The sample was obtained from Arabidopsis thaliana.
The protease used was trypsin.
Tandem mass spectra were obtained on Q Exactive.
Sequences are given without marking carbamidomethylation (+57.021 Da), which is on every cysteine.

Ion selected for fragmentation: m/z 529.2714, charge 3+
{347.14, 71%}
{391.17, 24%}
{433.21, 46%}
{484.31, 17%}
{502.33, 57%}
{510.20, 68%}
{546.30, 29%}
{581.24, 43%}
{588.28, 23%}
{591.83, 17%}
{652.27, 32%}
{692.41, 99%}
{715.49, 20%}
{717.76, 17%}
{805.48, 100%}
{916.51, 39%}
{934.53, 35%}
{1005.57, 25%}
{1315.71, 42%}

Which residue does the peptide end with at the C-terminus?
Lysine, symbol K.

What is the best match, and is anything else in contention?
1) M(+15.99)AQYAAELW(+3.99)ELLK (0.90)

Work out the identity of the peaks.
y_4 = 502.33, y_5 = 692.41, y_6 = 805.48, y_7 = 934.53, y_8 = 1005.57, b_3 = 347.14, b_4 = 510.20, b_5 = 581.24, b_6 = 652.27, y_4-H2O = 484.31, y_7-H2O = 916.51, int(LW(+3.99)EL) = 546.30

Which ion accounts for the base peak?
m/z 805.48 is due to y_6, that is, the last 6 residues (LWELLK), charge 1+.

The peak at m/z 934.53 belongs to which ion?
It is y_7 at m/z 934.53: the last 7 residues (ELWELLK), charge 1+.